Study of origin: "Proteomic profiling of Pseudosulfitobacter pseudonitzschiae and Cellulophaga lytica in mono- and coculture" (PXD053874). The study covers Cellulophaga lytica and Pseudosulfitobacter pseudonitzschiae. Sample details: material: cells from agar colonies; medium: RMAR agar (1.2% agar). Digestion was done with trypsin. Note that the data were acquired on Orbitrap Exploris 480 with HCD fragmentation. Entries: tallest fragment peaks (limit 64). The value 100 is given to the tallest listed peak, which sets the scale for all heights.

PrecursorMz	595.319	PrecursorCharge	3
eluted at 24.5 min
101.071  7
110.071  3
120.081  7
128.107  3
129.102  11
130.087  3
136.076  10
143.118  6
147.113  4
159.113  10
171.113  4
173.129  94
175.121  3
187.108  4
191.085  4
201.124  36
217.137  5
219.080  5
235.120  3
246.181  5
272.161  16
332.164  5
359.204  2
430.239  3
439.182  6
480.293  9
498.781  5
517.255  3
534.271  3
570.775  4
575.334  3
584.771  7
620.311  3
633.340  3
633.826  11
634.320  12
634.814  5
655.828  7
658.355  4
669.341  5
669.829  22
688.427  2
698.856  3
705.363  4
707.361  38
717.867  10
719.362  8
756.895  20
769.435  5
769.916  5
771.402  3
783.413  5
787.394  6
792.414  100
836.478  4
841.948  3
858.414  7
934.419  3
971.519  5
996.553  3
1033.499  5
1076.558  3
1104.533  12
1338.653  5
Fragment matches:
| m/z | ion |
|---|---|
| 792.414 | y_14++ |
| 173.129 | a_2+ |
| 707.361 | y_12++ |
| 201.124 | b_2+ |
| 756.895 | y_13++ |
| 272.161 | b_3+ |
| 129.102 | y_1-H2O+ |
| 633.826 | y_11++ |
| 480.293 | y_4+ |
| 120.081 | immonium F |
| 143.118 | VA-CO internal |
| 246.181 | y_2+ |
| 783.413 | y_14-H2O++ |
| 171.113 | VA internal |
| 147.113 | y_1+ |
| 836.478 | y_7+ |
| 110.071 | immonium H |
| 235.120 | PH internal |
| 841.948 | y_15++ |
| 130.087 | y_1-NH3+ |
Proposed peptides: {"TVAVFSEVDREAPHVK": "99%"}
Modified residues: none
Chemical formula: C79H126N22O25
Calculated mass: 1782.9264 Da
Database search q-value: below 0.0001
Species: Cellulophaga lytica
Order not shown by the fragments: S6-D9, R10-A12, P13-H14
Likely also present: SMLAEDIAPSR, 2+, precursor 595.30. Ions: y_1+ 175.121, b_2+ 219.080, b_3+ 332.164, y_3+ 359.204, y_4+ 430.239, y_6+ 658.355, y_7+ 787.394, y_9+ 971.519